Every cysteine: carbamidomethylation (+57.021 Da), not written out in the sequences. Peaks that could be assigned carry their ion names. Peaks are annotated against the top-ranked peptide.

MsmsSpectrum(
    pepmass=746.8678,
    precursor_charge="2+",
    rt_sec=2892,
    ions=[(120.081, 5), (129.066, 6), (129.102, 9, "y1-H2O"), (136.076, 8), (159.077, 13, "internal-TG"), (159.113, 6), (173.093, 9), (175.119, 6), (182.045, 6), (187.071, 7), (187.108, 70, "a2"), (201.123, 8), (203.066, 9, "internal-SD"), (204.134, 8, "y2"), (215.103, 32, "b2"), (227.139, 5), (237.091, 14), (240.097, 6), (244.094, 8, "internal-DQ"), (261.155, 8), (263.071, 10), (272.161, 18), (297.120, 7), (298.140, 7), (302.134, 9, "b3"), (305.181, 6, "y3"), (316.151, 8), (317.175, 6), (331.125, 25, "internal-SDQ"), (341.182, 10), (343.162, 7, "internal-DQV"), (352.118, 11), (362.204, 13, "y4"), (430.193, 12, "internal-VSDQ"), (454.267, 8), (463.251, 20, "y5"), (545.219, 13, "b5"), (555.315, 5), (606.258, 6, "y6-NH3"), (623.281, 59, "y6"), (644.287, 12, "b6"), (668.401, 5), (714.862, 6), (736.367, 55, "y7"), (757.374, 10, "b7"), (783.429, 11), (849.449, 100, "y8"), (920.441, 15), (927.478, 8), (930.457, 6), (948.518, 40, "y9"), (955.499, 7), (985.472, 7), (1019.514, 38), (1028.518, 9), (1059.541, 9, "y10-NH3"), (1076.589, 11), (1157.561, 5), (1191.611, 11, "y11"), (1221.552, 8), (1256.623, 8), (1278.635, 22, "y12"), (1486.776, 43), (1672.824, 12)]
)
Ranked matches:
1. DVSDQVLICTGTGK [0.99]
Molecular formula: C61H105N17O24S; Theoretical neutral mass: 1491.7239 Da; Bonds covered: 10 of 13; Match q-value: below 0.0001; From protein: Uncharacterized protein (SMACR_01291, A0A8S8ZZR1); Protein positions: 458-471; Stretches of unproven order: D1-V2, D4-Q5, G13-K14

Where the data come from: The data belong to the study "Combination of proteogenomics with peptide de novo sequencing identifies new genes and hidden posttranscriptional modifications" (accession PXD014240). The biological material was derived from Sordaria macrospora. The peptides come from proteins digested with trypsin.